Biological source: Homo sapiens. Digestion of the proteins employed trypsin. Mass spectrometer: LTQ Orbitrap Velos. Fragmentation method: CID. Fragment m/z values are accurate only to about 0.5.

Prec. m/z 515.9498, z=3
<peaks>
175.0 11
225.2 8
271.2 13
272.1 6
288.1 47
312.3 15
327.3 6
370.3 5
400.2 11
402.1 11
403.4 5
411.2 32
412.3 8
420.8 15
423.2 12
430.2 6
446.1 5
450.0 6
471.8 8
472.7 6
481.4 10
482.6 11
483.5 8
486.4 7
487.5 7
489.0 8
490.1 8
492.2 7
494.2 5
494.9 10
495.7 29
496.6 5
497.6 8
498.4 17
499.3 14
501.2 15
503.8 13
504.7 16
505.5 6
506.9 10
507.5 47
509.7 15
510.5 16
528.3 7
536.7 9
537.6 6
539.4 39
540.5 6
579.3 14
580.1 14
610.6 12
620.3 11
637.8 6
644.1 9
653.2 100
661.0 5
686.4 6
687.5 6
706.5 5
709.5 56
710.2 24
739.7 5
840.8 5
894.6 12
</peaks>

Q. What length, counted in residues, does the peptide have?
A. The peptide is 13 residues long.

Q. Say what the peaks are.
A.
312.3 → y(2) +HR
411.2 → y(3) +V
539.4 → y(4) +Q
370.3 → y(6)++ +SL
420.8 → y(7)++ +T
579.3 → y(10)++ +STE
653.2 → y(11)++ +F
709.5 → y(12)++ +L
706.5 → b(6)
894.6 → b(8) +TS
504.7 → b(9)++ +L
686.4 → b(12)++ +QVH
225.2 → b(2)-NH3
412.3 → y(3) isotope
540.5 → y(4) isotope

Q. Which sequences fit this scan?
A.
1. KLFSTETSLQVHR	high